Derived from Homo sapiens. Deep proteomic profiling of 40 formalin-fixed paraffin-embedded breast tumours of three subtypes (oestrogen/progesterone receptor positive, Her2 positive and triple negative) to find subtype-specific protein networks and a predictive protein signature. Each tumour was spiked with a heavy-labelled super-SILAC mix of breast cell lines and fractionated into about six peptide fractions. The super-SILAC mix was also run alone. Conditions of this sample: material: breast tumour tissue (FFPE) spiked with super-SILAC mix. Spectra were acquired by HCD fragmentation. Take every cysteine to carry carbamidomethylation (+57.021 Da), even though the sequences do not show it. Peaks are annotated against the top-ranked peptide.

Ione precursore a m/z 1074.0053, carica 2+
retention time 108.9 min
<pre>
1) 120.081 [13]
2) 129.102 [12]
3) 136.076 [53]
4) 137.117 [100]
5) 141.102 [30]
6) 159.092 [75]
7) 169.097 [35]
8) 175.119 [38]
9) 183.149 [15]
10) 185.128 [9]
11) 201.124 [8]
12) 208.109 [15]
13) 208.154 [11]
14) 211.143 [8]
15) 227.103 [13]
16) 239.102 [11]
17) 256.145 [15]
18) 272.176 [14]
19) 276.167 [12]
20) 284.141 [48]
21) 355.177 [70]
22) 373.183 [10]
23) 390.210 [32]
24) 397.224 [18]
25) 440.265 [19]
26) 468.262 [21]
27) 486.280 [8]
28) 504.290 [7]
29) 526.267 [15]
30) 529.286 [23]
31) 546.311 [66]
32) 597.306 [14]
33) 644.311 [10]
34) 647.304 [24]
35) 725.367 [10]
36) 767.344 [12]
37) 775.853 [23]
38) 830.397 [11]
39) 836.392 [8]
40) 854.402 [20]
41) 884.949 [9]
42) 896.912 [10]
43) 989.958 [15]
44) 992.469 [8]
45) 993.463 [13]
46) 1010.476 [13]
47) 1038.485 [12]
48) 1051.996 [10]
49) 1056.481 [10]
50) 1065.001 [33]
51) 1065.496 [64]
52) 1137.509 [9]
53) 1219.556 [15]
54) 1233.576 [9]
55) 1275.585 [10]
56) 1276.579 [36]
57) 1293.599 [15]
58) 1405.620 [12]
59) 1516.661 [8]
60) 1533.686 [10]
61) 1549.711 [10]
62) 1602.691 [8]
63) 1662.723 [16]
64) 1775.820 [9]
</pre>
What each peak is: [(175.119, "y1"), (276.167, "y2"), (390.210, "y3"), (546.311, "y4"), (1010.476, "y7"), (1293.599, "y10"), (647.304, "y10++"), (775.853, "y12++"), (896.912, "y14++"), (989.958, "y15++"), (1038.485, "y16++"), (169.097, "b2"), (355.177, "b3"), (468.262, "b4"), (597.306, "b5"), (725.367, "b6"), (854.402, "b7"), (373.183, "y3-NH3"), (529.286, "y4-NH3"), (644.311, "y5-NH3"), (830.397, "y6-NH3"), (992.469, "y7-H2O"), (993.463, "y7-NH3"), (1219.556, "y9-NH3"), (1275.585, "y10-H2O"), (1276.579, "y10-NH3"), (1405.620, "y11-NH3"), (1533.686, "y12-NH3"), (767.344, "y12-NH3++"), (1662.723, "y13-NH3"), (836.392, "b7-H2O"), (141.102, "a2"), (440.265, "a4"), (1065.001, "precursor-H2O++"), (1065.496, "precursor-NH3++"), (227.103, "internal PE"), (256.145, "internal PW-CO"), (284.141, "internal PW"), (397.224, "internal PWI"), (526.267, "internal PWIE"), (136.076, "imm. Y"), (159.092, "imm. W")]
Likeliest peptide: APWIEQEGPEYWDRNTR (secure)
Modifications: none; Theoretical neutral mass: 2145.9868 Da; Precursor error: +4.3 ppm; Bond coverage: 12 of 16; Observed mass: 2145.996 Da